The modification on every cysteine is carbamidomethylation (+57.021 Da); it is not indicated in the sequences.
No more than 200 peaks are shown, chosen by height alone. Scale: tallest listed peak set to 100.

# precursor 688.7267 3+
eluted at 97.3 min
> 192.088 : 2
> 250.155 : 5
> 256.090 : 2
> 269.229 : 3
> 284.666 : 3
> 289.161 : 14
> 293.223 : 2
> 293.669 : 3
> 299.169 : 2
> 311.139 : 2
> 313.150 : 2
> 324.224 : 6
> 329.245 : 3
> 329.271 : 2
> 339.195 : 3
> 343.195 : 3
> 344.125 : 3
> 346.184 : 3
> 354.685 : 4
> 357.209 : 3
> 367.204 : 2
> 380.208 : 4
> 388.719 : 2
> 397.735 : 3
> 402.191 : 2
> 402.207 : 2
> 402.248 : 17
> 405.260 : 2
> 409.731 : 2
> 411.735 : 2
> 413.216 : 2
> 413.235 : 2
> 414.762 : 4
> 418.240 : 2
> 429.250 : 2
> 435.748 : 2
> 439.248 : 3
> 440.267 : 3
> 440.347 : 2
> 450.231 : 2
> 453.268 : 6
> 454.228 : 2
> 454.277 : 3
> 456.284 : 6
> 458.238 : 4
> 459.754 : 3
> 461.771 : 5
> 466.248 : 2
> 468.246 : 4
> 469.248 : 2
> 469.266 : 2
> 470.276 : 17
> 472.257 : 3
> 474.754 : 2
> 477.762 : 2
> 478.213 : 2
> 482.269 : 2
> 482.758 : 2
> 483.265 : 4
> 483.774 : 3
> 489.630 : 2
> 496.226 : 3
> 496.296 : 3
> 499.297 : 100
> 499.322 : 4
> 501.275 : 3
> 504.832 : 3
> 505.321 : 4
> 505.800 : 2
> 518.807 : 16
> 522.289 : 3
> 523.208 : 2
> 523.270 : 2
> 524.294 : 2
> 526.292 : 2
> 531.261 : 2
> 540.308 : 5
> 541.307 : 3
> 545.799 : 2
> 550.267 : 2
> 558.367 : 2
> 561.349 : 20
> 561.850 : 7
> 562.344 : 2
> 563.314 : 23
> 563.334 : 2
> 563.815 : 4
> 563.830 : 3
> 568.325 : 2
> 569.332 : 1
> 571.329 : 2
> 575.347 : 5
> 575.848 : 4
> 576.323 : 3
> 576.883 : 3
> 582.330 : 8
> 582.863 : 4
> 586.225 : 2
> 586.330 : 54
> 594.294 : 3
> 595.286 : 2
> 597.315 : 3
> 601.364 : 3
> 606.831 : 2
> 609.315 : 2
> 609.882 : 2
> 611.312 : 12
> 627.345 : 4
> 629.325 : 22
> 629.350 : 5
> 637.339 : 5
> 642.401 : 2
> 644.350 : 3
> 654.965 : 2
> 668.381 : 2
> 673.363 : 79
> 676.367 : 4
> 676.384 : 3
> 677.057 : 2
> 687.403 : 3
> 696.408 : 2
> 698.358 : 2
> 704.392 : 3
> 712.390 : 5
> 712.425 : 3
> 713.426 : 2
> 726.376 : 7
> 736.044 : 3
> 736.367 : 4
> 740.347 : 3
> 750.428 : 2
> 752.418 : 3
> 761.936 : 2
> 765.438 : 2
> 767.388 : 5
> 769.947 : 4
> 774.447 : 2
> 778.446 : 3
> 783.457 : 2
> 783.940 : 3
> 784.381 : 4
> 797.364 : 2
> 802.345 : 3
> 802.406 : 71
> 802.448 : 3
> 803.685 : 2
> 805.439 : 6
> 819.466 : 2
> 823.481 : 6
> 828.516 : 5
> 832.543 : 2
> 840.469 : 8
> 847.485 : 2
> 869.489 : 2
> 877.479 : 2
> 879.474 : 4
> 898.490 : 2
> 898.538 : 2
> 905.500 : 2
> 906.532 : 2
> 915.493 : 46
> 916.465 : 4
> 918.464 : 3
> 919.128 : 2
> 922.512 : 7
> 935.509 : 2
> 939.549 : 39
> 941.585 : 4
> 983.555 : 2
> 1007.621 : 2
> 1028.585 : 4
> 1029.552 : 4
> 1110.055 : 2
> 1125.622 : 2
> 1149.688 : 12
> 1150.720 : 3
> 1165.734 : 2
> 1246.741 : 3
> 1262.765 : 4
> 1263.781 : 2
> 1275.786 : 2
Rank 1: SPVVELSKVPLIQRGSANGL (probable)
Chemical formula: C91H158N26O28 | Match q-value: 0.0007 | Observed mass: 2063.158 Da
Peak assignments: 411.74 [b8-H2O++], 461.77 [b9-NH3++], 470.28 [b9++], 505.80 [y10-H2O++], 518.81 [b10++], 563.31 [y11++], 563.82 [y11++ 13C], 575.35 [b11++], 575.85 [b11++ 13C], 668.38 [y13-NH3++], 712.39 [b7], 802.41 [y8], 840.47 [b8], 898.49 [y9-NH3], 915.49 [y9], 922.51 [b9-NH3], 939.55 [b9], 1028.59 [y10], 1125.62 [y11], 1149.69 [b11], 1262.77 [b12]

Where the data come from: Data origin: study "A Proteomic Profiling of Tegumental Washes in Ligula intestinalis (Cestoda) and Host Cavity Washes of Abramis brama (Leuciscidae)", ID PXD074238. Sample conditions: extract: PBS wash with protease inhibitors. The protein sample was treated with trypsin for digestion. For these measurements the instrument was timsTOF Pro.